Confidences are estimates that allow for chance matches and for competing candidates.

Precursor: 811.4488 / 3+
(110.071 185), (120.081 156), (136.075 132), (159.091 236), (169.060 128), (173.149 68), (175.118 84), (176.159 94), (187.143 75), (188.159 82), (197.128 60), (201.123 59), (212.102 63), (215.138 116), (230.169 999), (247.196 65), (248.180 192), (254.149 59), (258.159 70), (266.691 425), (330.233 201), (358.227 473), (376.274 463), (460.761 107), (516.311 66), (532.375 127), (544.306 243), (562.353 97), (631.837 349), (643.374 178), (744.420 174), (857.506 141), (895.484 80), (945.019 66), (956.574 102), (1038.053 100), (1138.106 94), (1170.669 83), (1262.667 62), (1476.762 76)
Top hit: [+229.1629]-QWVTLVVDVNEC[+57.0215]LDRK[+229.1629]
Probability correct: 0.99
Formula: C102[13C]8H180N26[15N]2O31S
Calculated mass: 2431.3299 Da
Mass error: -2.2 ppm
Share of listed intensity explained: 76%
Cleavages seen: 10 of 15
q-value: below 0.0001
Species: Mus musculus
Neutral mass: 2431.325 Da
Order not shown by the fragments: V7-D8, V9-E11, C12-D14
Annotation: y1 +K[+229.1629] = 376.274; y2 +R = 532.375; y2^2 = 266.691; y5^2 +C[+57.0215]LD = 460.761; y8 +VNE = 1262.667; y8^2 = 631.837; y10 +VD = 1476.762; y13^2 +TLV = 895.484; y14^2 +V = 945.019; y15^2 +W = 1038.053; b1 +[+229.1629]-Q = 358.227; b2 +W = 544.306; b3 +V = 643.374; b4 +T = 744.420; b5 +L = 857.506; b6 +V = 956.574; b8 +VD = 1170.669; a1 = 330.233; a2 = 516.311; int. TL-CO = 187.143; int. TL-H2O = 197.128; int. VT = 201.123; int. TL = 215.138; imm. W = 159.091; tag ion = 230.169

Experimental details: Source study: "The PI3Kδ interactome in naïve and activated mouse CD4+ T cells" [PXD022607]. Derived from Mus musculus. Streptavidin pull-down of p110δ-AviTag or control from lysates; in-gel trypsin digestion; TMT10plex labelling; high-pH reversed-phase fractionation; nLC-MS/MS on Q Exactive Plus with HCD. Sample details: material: CD4+ T cell blasts; extract: streptavidin affinity purification; mixed: p110δ-AviTag vs control pull-down, unstimulated vs TCR-stimulated. Cleaved with trypsin. Spectra were recorded on Q Exactive Plus using HCD fragmentation.